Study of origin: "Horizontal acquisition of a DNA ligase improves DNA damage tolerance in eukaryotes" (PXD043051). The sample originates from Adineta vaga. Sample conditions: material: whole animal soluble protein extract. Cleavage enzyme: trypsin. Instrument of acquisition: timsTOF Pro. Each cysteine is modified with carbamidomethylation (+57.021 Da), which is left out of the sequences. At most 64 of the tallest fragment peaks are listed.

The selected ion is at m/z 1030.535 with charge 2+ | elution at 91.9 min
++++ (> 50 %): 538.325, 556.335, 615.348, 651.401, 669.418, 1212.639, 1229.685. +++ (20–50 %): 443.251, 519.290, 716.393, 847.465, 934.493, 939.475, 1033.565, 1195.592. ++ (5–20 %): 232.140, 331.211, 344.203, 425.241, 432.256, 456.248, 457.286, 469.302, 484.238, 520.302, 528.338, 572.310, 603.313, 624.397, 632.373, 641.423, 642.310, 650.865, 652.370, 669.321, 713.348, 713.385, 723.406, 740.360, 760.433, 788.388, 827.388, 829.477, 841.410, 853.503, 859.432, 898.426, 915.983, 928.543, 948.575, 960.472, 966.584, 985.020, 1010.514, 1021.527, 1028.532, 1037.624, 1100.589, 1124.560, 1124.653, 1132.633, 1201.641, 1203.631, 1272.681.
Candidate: VMLLDDTATGDVLLDEALR
Probability: 0.99
Modified residues: none | Intensity explained: 15% | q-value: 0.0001 | Observed mass: 2059.055 Da | Order taken from the database: V1-L3, D6-T7, G10-D11, D15-R19
Fragment assignments:
b3 344.20
b4 457.29
b5 572.31
y5 603.31
b6-H2O 669.32
y6 716.39
b7 788.39
y7 829.48
b8-H2O 841.41
b8 859.43
y8 928.54
b9 960.47
prec-H2O^2 1021.53
y10 1100.59
y11 1201.64
y12 1272.68